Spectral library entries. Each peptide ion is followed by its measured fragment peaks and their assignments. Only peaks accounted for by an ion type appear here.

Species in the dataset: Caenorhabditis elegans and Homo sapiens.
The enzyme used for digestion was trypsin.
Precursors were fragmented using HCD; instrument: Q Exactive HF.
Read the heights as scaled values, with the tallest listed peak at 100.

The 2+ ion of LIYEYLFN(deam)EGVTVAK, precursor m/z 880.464
[129.103:13] = y1-H2O
[130.086:6] = y1-NH3
[136.076:72] = imm. Y
[147.113:10] = y1
[199.181:100] = a2
[200.140:6] = y2-H2O
[201.124:7] = y2-NH3
[218.150:27] = y2
[227.176:85] = b2
[240.134:4] = internal GVT-H2O
[249.160:20] = internal IY-CO
[258.145:5] = internal GVT
[265.119:31] = internal YE-CO
[277.155:22] = internal IY
[293.113:80] = internal YE
[302.098:8] = internal N(deam)EG
[317.220:16] = y3
[357.215:4] = internal GVTV
[388.187:7] = internal IYE-H2O
[390.239:19] = b3
[401.167:8] = internal N(deam)EGV
[406.198:24] = internal IYE
[418.267:34] = y4
[456.177:33] = internal YEY
[491.289:7] = a4
[517.337:4] = y5
[519.282:18] = b4
[569.260:12] = internal IYEY
[574.357:25] = y6
[654.351:6] = a5
[682.344:5] = b5
[703.400:27] = y7
[818.428:37] = y8
[965.497:41] = y9
[1078.582:20] = y10
[1241.642:15] = y11
[1370.690:5] = y12
[1533.757:6] = y13
Reliability: secure

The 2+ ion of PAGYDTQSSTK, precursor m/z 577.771
[84.045:19] = imm. Q-NH3
[84.081:43] = imm. K-NH3
[101.071:13] = imm. Q
[101.108:12] = imm. K
[129.102:100] = y1-H2O
[130.087:39] = y1-NH3
[136.076:27] = imm. Y
[141.102:86] = a2
[147.113:100] = y1
[169.097:61] = b2
[226.118:26] = b3
[422.223:12] = y4
[651.331:18] = y6
[766.363:13] = y7
[986.435:31] = y9
[1057.475:29] = y10
Reliability: secure

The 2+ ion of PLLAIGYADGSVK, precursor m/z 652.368
[129.103:27] = y1-H2O
[130.087:18] = y1-NH3
[136.076:17] = imm. Y
[147.113:39] = y1
[183.149:100] = a2
[211.144:89] = b2
[244.092:8] = internal ADG
[246.181:6] = y2
[324.228:34] = b3
[367.272:7] = a4
[395.266:24] = b4
[505.267:9] = y5
[576.304:8] = y6
[739.359:7] = y7
[796.386:33] = y8
[909.470:16] = y9
[980.511:19] = y10
[1093.589:19] = y11
Reliability: secure